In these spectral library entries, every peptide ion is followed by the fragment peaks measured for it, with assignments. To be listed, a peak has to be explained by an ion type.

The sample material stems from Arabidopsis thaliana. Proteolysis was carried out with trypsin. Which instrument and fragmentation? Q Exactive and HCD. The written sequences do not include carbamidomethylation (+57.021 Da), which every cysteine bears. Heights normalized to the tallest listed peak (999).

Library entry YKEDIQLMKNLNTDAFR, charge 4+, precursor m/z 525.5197
175.120 302 y1+
268.621 163 b4++
296.148 168 y5-H2O++
322.187 418 y2+
325.162 202 b5++
380.683 184 b6-NH3++
389.193 378 b6++
393.225 999 y3+
508.252 501 y4+
521.020 534 prec-H2O++++
521.267 921 prec-NH3++++
521.516 736 prec-NH3++++ iso1
531.281 232 b13+++
536.236 614 b4+
539.785 285 y9++
540.285 295 y9++ iso1
596.301 225 y10-H2O++
605.309 616 y10++
609.298 707 y5+
621.329 154 a5+
649.321 347 b5+
652.842 192 y11-H2O++
653.336 388 y11-NH3++
661.849 504 y11++
662.352 590 y11++ iso1
688.866 265 b11++
717.372 257 y12-NH3++
723.343 240 y6+
760.353 154 b6-NH3+
777.381 175 b6+
950.477 218 y8+
Estimated confidence: confident

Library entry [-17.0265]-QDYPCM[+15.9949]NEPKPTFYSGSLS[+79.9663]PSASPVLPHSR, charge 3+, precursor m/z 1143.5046
258.090 46 internal-PC
262.151 54 y2+
343.159 93 internal-PSAS
399.209 49 y3+
403.238 108 y7++
405.123 46 internal-PCM[+15.9949]
496.263 853 y4+
519.166 75 internal-PCM[+15.9949]N
565.308 52 y11-H2O++
574.314 281 y11++
608.823 78 y12-H3PO4++
609.346 201 y5+
648.210 143 internal-PCM[+15.9949]NE
665.367 51 y13-H3PO4++
734.384 47 internal-PKPTFY
805.469 438 y7+
892.504 222 y8+
963.527 79 y9+
992.409 63 b17-H2O++
1013.794 85 y27+++
1037.335 122 b8+
1050.575 126 y10+
1084.022 46 y20++
1110.838 294 prec-H3PO4+++
1111.180 999 prec-H3PO4+++ iso1
1122.172 53 prec-CH4SO+++
1137.500 89 prec-H2O+++
1147.619 343 y11+
1196.574 53 y22++
1216.636 66 y12-H3PO4+
1314.616 56 y12+
1607.648 49 b13+
1914.746 53 b16+
2183.895 74 b19-H3PO4+
2184.907 135 b19-H3PO4+ iso1
Estimated confidence: confident

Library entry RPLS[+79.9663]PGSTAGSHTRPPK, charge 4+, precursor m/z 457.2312
254.161 565 b2+
267.163 149 b5-H3PO4++
295.675 167 b6-H3PO4++
339.191 146 b7-H3PO4++
341.219 145 y3+
349.233 55 b3-H2O+
351.194 105 y10+++
368.217 93 y6++
380.205 75 y11+++
389.713 64 b8-H3PO4++
431.562 271 y13+++
432.738 932 prec-H3PO4++++
432.989 905 prec-H3PO4++++ iso1
436.266 295 b4-H3PO4+
440.243 536 y8++
466.755 117 y9-H2O++
475.761 999 y9++
492.264 66 internal-HTRP
517.279 134 y10-H2O++
526.286 545 y10++
569.801 435 y11++
589.308 199 y12-H2O++
590.342 328 b6-H3PO4+
598.313 629 y12++
598.368 158 y5+
646.838 73 y13++
677.372 76 b7-H3PO4+
879.475 95 y8+
Estimated confidence: confident

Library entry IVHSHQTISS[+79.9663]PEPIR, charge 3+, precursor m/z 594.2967
175.119 199 y1+
185.165 742 a2+
213.160 229 b2+
225.098 168 internal-HS
306.179 348 y5++
340.691 119 y6-H3PO4++
350.218 167 b3+
351.688 311 b6++
384.206 342 y7-H3PO4++
385.256 547 y3+
393.206 515 b7-H2O++
402.211 999 b7++
449.748 283 b8-H2O++
458.754 295 b8++
502.271 159 b9++
523.579 403 y13+++
536.780 122 b10-H3PO4++
574.308 156 b5+
588.293 225 prec-H2O+++
588.628 296 prec-H2O+++ iso1
611.351 981 y5+
680.374 175 y6-H3PO4+
702.371 119 b6+
716.335 157 y12++
735.877 109 y13-H3PO4++
767.406 476 y7-H3PO4+
778.348 100 y6+
784.865 458 y13++
803.417 297 b7+
865.381 419 y7+
880.488 83 y8-H3PO4+
898.490 86 b8-H2O+
916.496 154 b8+
978.470 81 y8+
1079.513 93 y9+
Estimated confidence: confident